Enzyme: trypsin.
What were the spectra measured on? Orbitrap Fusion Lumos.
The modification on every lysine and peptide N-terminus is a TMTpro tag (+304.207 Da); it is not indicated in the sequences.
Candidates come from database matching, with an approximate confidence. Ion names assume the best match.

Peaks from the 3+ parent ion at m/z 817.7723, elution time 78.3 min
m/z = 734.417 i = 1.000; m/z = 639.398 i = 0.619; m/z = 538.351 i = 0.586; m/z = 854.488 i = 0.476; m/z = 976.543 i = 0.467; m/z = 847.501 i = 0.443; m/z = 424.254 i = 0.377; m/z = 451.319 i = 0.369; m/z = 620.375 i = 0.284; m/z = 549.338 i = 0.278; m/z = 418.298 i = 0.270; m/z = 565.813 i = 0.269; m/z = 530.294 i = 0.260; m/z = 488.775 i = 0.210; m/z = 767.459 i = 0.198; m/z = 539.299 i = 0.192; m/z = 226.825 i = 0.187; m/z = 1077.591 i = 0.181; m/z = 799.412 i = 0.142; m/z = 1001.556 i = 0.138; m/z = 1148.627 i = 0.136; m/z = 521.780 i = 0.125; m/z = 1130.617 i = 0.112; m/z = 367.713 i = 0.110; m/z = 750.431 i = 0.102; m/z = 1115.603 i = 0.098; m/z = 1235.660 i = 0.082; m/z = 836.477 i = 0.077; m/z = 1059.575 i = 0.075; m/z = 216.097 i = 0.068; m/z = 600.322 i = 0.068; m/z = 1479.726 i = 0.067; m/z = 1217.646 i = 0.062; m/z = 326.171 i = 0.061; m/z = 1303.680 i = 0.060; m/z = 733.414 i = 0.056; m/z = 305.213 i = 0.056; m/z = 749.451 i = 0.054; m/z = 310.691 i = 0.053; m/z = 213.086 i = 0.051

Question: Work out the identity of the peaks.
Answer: {"y1": 451.319, "y2": 538.351, "y3": 639.398, "y4": 767.459, "y5": 854.488, "y6": 1001.556, "y7": 1115.603, "y9": 1303.680, "b1": 418.298, "b2": 549.338, "b3": 620.375, "b4": 734.417, "b5": 847.501, "b6": 976.543, "b7": 1077.591, "b8": 1148.627, "b9": 1235.660, "y4-H2O": 749.451, "y4-NH3": 750.431, "y5-H2O": 836.477, "b7-H2O": 1059.575, "b8-H2O": 1130.617, "b9-H2O": 1217.646, "int(TN)": 216.097, "cleaved tag": 305.213}

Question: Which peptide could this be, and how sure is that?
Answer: IMANLETASTNFSQTSK
Est. probability: 0.99

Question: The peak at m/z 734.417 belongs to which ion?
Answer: The peak at m/z 734.417 is b4: the first 4 residues (IMAN), charge 1+.

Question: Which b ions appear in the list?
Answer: b1, b2, b3, b4, b5, b6, b7, b8 and b9.

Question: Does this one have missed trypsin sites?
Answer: Missed sites: 0.

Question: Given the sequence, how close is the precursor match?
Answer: theoretical_mz=817.7730; error=-0.9 ppm.